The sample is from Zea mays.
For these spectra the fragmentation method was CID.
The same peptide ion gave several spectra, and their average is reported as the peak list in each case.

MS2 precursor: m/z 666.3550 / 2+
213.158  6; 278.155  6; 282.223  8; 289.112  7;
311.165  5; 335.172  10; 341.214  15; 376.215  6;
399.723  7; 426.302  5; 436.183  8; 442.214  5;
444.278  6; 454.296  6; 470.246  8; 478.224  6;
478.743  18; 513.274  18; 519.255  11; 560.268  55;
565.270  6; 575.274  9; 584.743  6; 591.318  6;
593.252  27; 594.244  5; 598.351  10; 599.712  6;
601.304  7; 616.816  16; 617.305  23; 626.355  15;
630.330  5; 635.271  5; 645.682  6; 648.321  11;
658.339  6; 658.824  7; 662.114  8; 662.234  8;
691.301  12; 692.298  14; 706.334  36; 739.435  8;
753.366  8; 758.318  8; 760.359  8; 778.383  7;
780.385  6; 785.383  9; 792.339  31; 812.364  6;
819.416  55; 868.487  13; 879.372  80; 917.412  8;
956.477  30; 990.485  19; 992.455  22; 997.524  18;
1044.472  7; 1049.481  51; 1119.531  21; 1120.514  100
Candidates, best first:
* VIYHLLEEMGK, probability 99%
Chemical formula: C61H98N14O17S; Matched intensity: 36%; Residues whose order the peaks leave open: M9-K11
Annotation: 335.172 y3, 593.252 y5, 706.334 y6, 819.416 y7, 956.477 y8, 478.743 y8 2+, 1119.531 y9, 560.268 y9 2+, 616.816 y10 2+, 213.158 b2, 376.215 b3, 513.274 b4, 626.355 b5, 739.435 b6, 868.487 b7, 997.524 b8